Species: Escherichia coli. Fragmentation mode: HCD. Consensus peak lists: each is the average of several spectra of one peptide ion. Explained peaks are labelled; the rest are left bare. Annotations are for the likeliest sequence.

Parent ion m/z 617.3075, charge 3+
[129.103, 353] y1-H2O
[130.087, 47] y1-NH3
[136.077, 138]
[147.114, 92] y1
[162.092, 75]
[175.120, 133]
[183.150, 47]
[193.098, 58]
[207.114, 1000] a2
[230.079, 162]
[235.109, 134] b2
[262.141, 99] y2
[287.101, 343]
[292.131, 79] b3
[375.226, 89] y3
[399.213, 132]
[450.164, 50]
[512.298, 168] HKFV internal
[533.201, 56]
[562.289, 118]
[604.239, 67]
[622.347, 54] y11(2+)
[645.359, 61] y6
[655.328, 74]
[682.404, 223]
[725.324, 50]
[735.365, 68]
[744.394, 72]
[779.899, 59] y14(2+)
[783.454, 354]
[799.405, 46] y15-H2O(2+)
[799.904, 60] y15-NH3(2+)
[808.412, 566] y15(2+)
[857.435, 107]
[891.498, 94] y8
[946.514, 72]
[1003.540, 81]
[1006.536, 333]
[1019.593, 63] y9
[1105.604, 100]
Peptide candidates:
1. SFGAEDSHKFVNGVLDK	0.99
Mods: none | Molecular formula: C82H124N22O27 | Share of listed intensity explained: 51% | Cleavages seen: 9 of 16 | Protein: Transcription antitermination protein NusB (nusB, P0A780) | Position in protein: 113-129 | Residues the ladder does not order: S1-F2, A4-D6, S7-H8, F10-V11, N12-V14